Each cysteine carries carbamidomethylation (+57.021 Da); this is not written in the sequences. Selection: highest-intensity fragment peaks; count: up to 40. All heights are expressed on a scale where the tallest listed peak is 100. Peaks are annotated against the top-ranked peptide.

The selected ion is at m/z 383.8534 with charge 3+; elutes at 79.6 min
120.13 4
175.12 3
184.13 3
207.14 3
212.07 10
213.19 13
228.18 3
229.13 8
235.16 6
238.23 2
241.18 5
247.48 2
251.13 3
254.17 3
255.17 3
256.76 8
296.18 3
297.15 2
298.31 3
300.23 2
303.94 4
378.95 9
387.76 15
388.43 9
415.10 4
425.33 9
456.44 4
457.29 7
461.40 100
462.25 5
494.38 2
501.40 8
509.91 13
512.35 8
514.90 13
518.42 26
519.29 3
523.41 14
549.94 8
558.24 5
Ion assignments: y1 +R (175.12) | y3 +HL (425.33) | y3++ (213.19) | y4 +S (512.35) | y4++ (256.76) | y6++ +DF (387.76) | y7++ +F (461.40) | y8++ +N (518.42) | b2 +NN (229.13) | y6-H2O++ (378.95) | b2-NH3 (212.07) | Imm-F (120.13)
Interpretation: NNFDFSHLR (confidence 99%)
Modified residues: none
Formula: C51H72N16O15
Theoretical neutral mass: 1148.5363 Da
Precursor error: +1.8 ppm
Explained intensity: 60%
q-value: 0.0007
Stretches of unproven order: D4-F5, H7-L8

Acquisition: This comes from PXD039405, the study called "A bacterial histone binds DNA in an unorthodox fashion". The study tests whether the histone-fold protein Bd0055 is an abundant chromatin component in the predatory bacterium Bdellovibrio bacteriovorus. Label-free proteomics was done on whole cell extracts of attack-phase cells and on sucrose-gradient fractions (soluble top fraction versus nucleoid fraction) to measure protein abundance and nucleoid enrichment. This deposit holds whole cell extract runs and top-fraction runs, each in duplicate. Sample details: organism: Bdellovibrio bacteriovorus; material: cells; extract: sucrose gradient top fraction (soluble cytosolic proteins); method: LTQ Orbitrap Velos, CID, 120 min stepped gradient. Digest: trypsin. Acquired with CID fragmentation. Expect fragment mass errors of up to 0.5 m/z.